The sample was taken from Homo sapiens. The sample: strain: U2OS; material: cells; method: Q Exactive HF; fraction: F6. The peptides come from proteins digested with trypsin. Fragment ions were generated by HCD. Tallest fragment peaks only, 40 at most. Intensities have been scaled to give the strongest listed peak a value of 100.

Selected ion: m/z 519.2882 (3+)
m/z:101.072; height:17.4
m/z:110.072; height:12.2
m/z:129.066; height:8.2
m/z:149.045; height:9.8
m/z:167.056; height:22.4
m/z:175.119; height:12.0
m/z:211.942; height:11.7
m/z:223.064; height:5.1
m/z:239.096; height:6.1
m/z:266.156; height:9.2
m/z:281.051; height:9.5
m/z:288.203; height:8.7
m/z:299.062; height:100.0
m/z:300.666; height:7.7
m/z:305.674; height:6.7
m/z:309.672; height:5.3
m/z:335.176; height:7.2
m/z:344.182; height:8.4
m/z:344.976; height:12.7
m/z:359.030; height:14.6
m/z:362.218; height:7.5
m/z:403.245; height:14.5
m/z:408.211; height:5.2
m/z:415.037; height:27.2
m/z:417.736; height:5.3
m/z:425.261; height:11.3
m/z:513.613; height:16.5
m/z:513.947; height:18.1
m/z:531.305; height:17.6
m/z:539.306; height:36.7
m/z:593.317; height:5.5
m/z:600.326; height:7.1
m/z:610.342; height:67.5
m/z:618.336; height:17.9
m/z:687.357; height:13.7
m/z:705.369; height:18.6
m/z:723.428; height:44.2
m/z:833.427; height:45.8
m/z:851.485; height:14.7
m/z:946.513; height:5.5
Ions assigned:
175.12 → y(1) +R
288.20 → y(2) +I
425.26 → y(3) +H
539.31 → y(4) +N
610.34 → y(5) +A
305.67 → y(5)^2
723.43 → y(6) +L
362.22 → y(6)^2
851.49 → y(7) +Q
403.25 → b(3) +RFV
531.31 → b(4) +Q
266.16 → b(4)^2
618.34 → b(5) +S
309.67 → b(5)^2
705.37 → b(6) +S
833.43 → b(7) +Q
946.51 → b(8) +L
593.32 → y(5)-17
417.74 → y(7)-17^2
600.33 → b(5)-18
300.67 → b(5)-18^2
687.36 → b(6)-18
344.18 → b(6)-18^2
408.21 → b(7)-18^2
513.61 → precursor-17^3
101.07 → imm(Q)
110.07 → imm(H)
513.95 → precursor-17^3 M+1
Best candidate: RFVQSSQLANHIR
Confidence: 99%
Elemental formula: C67H110N24O19
Calculated monoisotopic mass: 1554.8379 Da
Protein's organism: Homo sapiens
Measured neutral mass: 1554.843 Da
Order not fixed by the main ion series: R1-V3